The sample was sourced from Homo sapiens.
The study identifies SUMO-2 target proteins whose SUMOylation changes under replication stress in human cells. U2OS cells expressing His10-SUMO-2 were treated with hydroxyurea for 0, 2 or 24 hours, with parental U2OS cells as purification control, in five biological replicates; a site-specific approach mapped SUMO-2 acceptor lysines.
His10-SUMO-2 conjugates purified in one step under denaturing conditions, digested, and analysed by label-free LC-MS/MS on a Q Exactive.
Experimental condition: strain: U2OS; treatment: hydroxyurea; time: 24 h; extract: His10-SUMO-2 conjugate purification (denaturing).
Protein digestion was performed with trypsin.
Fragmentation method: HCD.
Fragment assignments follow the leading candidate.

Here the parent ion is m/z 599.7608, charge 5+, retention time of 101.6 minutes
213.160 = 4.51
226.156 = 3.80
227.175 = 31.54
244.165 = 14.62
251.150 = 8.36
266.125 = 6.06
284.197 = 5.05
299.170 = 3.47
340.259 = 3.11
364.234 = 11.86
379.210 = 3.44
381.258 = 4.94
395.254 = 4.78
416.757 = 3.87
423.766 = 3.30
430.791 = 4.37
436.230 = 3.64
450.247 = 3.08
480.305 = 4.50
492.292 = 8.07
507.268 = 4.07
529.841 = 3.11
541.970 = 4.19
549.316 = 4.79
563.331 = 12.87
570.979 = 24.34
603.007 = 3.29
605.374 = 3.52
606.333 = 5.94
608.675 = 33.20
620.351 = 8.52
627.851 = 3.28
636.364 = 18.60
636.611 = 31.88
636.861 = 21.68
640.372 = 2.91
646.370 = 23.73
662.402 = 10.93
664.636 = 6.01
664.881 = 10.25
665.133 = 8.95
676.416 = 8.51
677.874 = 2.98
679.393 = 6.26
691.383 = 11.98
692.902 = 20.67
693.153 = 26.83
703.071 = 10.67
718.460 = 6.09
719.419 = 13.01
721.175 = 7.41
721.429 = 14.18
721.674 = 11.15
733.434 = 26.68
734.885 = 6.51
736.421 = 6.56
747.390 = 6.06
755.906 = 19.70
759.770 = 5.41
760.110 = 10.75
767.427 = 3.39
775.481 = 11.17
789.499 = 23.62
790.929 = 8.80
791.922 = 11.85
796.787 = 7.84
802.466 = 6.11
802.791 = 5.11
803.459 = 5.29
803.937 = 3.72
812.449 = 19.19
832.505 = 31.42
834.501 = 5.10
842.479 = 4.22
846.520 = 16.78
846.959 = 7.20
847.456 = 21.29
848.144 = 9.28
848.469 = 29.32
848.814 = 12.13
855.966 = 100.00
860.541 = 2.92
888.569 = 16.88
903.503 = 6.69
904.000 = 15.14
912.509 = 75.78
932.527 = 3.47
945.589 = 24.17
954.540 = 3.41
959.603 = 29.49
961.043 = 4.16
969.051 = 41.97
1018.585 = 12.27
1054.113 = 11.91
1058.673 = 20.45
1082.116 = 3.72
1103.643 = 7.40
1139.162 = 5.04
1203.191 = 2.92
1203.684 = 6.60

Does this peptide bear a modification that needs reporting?
Nope.

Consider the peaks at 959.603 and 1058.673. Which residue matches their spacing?
Subtraction gives 99.070, which matches the residue mass of valine (V) (99.068).

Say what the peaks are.
internal VI at 213.160; y2-18 at 226.156; b2 at 227.175; y2 at 244.165; internal LH at 251.150; internal HQ at 266.125; internal AVI at 284.197; internal QAV at 299.170; b3 at 340.259; internal ILH at 364.234; internal LHQ at 379.210; b7^2+ at 395.254; internal HQAV at 436.230; internal LHQA at 450.247; b9^2+ at 480.305; internal ILHQ at 492.292; b10^2+ at 529.841; y13^3+ at 541.970; y9^2+ at 563.331; y14^3+ at 570.979; y15^3+ at 608.675; y16^3+ at 646.370; y17^3+ at 679.393; y11^2+ at 691.383; y18^3+ at 703.071; b6 at 718.460; y12-17^2+ at 747.390; y12^2+ at 755.906; y20^3+ at 759.770; y20^3+ iso1 at 760.110; b7 at 789.499; y21^3+ at 802.466; y13-17^2+ at 803.937; y13^2+ at 812.449; y14-18^2+ at 846.959; y14-17^2+ at 847.456; y22^3+ at 848.144; y14^2+ at 855.966; b8 at 888.569; y15-18^2+ at 903.503; y15-17^2+ at 904.000; y15^2+ at 912.509; b9 at 959.603; y16^2+ at 969.051; y17^2+ at 1018.585; y18^2+ at 1054.113; b10 at 1058.673; y19^2+ at 1103.643; y20^2+ at 1139.162; y21^2+ at 1203.191; y21^2+ iso1 at 1203.684

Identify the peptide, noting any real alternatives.
LLILHQAVAVILSLEQQVRERNLNPK [high]